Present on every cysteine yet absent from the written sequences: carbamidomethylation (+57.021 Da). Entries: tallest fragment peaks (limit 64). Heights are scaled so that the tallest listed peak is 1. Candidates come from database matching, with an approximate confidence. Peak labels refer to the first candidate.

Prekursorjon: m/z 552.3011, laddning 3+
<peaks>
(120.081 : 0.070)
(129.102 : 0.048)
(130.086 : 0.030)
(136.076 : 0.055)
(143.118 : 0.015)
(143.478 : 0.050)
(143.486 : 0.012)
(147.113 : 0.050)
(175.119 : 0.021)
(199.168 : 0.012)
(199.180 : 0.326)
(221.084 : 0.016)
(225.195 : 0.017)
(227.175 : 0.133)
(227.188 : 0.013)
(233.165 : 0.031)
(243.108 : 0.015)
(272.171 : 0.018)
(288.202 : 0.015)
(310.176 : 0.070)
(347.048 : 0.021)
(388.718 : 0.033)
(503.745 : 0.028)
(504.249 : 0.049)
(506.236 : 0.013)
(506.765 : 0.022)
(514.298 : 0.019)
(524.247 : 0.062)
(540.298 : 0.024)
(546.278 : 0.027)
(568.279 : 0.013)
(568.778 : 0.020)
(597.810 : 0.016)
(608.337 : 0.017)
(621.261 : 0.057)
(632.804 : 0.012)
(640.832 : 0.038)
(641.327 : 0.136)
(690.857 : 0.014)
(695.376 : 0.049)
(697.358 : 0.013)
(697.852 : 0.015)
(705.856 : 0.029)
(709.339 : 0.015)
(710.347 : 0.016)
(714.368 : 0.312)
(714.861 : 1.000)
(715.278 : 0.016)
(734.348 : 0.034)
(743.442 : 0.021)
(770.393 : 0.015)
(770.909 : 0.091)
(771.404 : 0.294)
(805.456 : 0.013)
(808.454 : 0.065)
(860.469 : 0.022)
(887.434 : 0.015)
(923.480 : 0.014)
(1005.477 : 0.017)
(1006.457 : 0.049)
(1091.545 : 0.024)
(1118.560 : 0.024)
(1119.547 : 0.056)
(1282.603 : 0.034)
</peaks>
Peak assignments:
| m/z | ion |
|---|---|
| 120.081 | imm. F |
| 129.102 | y1-H2O+ |
| 130.086 | y1-NH3+ |
| 136.076 | imm. Y |
| 147.113 | y1+ |
| 199.180 | a2+ |
| 227.175 | b2+ |
| 310.176 | y2+ |
| 506.236 | int(FSDR) |
| 540.298 | y9++ |
| 597.810 | y10++ |
| 608.337 | y5+ |
| 641.327 | y11++ |
| 695.376 | y6+ |
| 705.856 | y12-H2O++ |
| 714.861 | y12++ |
| 771.404 | y13++ |
| 808.454 | y7+ |
| 923.480 | y8+ |
Candidate peptides: {"ILFSDRN(+0.98)ISGQIYK": "confident, 99%"}
Modified residues: deamidation on N7; Formula: C75H119N19O23; Error: +5.3 ppm; Source protein: Zinc finger protein sdc-3 (sdc-3, P34706); Organism: Caenorhabditis elegans

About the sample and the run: Derived from Caenorhabditis elegans. The protein sample was treated with trypsin for digestion. Mass spectrometer: Orbitrap Ascend.